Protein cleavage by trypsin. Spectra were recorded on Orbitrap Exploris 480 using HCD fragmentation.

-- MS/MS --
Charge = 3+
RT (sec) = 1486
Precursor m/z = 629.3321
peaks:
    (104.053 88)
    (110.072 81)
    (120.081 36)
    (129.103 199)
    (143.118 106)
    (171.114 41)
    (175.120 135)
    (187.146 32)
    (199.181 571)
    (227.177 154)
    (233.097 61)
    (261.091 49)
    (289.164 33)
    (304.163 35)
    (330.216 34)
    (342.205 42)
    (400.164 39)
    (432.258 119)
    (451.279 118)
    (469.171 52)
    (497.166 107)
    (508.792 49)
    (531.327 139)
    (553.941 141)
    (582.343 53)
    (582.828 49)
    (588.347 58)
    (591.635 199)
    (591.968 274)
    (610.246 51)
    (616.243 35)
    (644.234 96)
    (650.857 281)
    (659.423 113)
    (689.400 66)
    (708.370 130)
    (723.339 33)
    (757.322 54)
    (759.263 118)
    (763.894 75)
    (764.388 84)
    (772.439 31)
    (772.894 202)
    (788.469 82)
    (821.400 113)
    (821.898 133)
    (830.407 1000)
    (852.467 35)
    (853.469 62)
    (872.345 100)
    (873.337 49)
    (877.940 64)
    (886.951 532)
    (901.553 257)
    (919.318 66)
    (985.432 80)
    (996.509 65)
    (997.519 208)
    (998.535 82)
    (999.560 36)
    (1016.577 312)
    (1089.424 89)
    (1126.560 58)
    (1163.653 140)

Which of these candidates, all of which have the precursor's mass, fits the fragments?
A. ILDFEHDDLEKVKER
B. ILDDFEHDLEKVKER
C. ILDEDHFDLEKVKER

Choice C, ILDEDHFDLEKVKER.

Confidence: 0.99
Peaks accounted for: 110.072 is imm. H, 120.081 is imm. F, 175.120 is y1+, 199.181 is a2+, 227.177 is b2+, 304.163 is y2+, 330.216 is y5++, 342.205 is b3+, 400.164 is internal DHF, 432.258 is y3+, 451.279 is y7++, 497.166 is internal DEDH, 508.792 is y8++, 531.327 is y4+, 553.941 is y13+++, 591.635 is y14+++, 591.968 is y14+++ M+1, 650.857 is y10++, 659.423 is y5+, 708.370 is y11++, 723.339 is b6+, 763.894 is y12-H2O++, 764.388 is y12-H2O++ M+1, 772.894 is y12++, 788.469 is y6+, 821.400 is y13-H2O++, 821.898 is y13-NH3++, 830.407 is y13++, 877.940 is y14-H2O++, 886.951 is y14++, 901.553 is y7+, 985.432 is b8+, 999.560 is y8-NH3+, 1016.577 is y8+, 1163.653 is y9+
Probably mixed in: MEGSYTSVLGGR, charge 2, m/z 628.81; its peaks: 261.091 is b2+, 289.164 is y3+, 588.347 is y6+, 689.400 is y7+, 852.467 is y8+